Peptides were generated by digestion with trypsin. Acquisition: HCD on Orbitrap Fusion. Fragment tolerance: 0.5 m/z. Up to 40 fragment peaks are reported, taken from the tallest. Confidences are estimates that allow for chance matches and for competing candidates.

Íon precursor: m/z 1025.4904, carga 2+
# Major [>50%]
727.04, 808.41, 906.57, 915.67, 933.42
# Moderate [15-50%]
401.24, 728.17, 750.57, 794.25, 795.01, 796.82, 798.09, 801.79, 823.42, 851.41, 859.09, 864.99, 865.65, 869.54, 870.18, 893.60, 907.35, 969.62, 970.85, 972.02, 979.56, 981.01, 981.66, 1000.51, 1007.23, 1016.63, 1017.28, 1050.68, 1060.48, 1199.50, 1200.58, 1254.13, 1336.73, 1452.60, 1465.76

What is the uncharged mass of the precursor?
Result 2048.966 Da; calc: (m/z − 1.00728) × 2.

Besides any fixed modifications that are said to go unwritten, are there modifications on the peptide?
No modifications to list.

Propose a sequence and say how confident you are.
IATVEAEHQAMRDYITMA
P(correct): 99%

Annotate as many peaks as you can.
727.04: b13++, 808.41: b14++, 823.42: a8, 851.41: b8, 864.99: b15++, 869.54: y7, 915.67: b16++, 933.42: y16++, 979.56: b9, 981.01: b17++, 1000.51: y8, 1016.63: parent-H2O++, 1050.68: b10, 1199.50: y10, 1200.58: y10 isotope, 1336.73: y11, 1452.60: b13, 1465.76: y12

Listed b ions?
b8, b9, b10, b13, b14, b15, b16 and b17.

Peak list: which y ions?
y7, y8, y10, y11, y12 and y16.